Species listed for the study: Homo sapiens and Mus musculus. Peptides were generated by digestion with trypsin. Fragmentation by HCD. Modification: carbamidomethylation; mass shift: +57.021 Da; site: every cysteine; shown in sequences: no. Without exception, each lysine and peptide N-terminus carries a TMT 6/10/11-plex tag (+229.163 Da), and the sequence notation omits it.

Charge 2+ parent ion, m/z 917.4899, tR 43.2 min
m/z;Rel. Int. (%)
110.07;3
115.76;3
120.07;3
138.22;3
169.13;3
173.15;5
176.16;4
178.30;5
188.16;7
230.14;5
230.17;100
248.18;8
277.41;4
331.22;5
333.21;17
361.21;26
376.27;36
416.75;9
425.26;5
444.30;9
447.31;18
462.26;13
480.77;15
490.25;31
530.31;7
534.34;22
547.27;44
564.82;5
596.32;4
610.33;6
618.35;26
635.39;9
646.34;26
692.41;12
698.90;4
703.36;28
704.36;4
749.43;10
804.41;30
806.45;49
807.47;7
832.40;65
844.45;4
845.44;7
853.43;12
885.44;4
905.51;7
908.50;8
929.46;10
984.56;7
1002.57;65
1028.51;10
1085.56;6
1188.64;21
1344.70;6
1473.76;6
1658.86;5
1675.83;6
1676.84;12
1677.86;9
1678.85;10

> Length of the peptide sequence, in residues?
Residues: 15.

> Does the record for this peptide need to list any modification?
No, nothing to report.

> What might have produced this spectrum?
- MEGVGEPVGGGTSAK: high, 99%

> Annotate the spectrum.
230.17 whole tag, 1002.57 y(9), 832.40 b(6), 806.45 y(7), 547.27 b(3), 376.27 y(1), 490.25 b(2), 804.41 a(6), 703.36 b(5), 361.21 b(1), 646.34 b(4), 618.35 a(4), 534.34 y(3), 1188.64 y(11), 447.31 y(2), 333.21 a(1), 462.26 a(2), 692.41 y(5), 1028.51 b(8), 749.43 y(6), 929.46 b(7), 635.39 y(4), 905.51 y(8), 984.56 y(9)-H2O, 1473.76 y(14)